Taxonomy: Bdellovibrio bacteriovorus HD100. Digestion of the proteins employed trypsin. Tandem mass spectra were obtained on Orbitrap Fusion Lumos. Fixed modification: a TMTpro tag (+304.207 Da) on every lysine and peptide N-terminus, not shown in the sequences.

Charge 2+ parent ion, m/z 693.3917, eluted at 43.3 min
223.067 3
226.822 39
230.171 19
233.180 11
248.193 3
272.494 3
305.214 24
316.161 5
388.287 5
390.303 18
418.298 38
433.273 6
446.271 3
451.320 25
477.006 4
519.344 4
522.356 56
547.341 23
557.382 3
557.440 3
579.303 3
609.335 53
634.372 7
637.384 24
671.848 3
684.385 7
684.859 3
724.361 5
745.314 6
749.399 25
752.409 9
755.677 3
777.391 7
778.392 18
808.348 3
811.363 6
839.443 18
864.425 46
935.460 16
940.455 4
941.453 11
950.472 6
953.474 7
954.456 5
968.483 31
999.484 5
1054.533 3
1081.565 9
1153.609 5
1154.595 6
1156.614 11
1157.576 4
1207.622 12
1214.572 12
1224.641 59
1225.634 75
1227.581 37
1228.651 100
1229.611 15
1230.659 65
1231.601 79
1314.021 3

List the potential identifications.
IESDDAK (0.99)

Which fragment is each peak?
451.320 → y1
522.356 → y2
637.384 → y3
752.409 → y4
839.443 → y5
968.483 → y6
418.298 → b1
547.341 → b2
634.372 → b3
749.399 → b4
864.425 → b5
935.460 → b6
950.472 → y6-H2O
390.303 → a1
519.344 → a2
684.385 → precursor-H2O^2+
305.214 → tag ion
Probable second peptide in the scan: QTEDYITGR, charge 2, m/z 693.86; its peaks: y4 446.271, y5 609.335, y6 724.361, b4 778.392, b5 941.453, y8 954.456, b6 1054.533